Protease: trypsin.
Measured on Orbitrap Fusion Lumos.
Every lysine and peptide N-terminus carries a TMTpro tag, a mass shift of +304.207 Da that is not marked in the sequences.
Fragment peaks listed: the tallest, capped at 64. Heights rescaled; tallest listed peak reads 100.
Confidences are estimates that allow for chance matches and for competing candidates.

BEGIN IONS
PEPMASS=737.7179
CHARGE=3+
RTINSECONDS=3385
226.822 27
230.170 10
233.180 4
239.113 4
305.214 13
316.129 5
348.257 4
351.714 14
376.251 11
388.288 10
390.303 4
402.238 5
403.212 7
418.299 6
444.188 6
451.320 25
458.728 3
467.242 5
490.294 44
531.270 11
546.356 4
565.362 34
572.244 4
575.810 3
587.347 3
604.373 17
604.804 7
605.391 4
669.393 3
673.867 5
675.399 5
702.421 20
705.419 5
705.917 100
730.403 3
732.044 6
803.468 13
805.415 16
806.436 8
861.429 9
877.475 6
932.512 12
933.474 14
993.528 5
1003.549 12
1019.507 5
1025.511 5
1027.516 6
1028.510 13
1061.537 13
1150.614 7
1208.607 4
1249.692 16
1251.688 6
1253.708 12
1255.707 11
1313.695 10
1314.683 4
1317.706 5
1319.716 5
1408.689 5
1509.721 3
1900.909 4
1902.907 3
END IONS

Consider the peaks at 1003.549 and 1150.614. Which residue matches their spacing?
The step is 147.065; phenylalanine (F) has residue mass 147.068 and matches it.

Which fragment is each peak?
451.320 = y1, 565.362 = y2, 702.421 = y3, 351.714 = y3++, 803.468 = y4, 402.238 = y4++, 932.512 = y5, 1003.549 = y6, 1150.614 = y7, 575.810 = y7++, 861.429 = y11++, 376.251 = b1, 490.294 = b2, 587.347 = b3, 805.415 = b4, 933.474 = b5, 1061.537 = b6, 1208.607 = b7, 1408.689 = b9, 1509.721 = b10, 348.257 = a1, 732.044 = p-NH3+++, 239.113 = internal TH, 316.129 = internal PW(diox), 444.188 = internal PW(diox)Q, 572.244 = internal PW(diox)QQ, 305.214 = whole tag

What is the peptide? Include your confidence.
{"ANPW(diox)QQFAETHNK": "very likely"}

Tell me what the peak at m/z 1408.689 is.
The ion b9 accounts for m/z 1408.689: the first 9 residues (ANPWQQFAE), charge 1+.

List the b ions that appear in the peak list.
b1, b2, b3, b4, b5, b6, b7, b9 and b10.